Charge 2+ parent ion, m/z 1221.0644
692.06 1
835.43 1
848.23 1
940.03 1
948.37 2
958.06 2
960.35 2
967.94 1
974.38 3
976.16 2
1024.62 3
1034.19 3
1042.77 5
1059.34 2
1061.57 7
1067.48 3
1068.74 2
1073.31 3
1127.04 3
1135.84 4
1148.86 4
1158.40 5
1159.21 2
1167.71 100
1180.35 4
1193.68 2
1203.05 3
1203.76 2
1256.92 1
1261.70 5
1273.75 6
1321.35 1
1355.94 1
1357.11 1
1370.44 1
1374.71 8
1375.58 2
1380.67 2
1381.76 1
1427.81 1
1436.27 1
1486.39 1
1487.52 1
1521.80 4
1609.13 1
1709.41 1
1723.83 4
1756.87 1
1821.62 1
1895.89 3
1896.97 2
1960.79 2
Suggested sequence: unidentified
Measured neutral mass: 2440.114 Da

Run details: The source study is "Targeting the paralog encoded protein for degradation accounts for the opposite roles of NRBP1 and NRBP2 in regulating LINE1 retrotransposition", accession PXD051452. Organism: Homo sapiens. Conditions of this sample: strain: MCF-7; material: cells; extract: immunoprecipitate, in-gel trypsin digest. Protease for the digest: trypsin. Expect fragment mass errors of up to 0.5 m/z.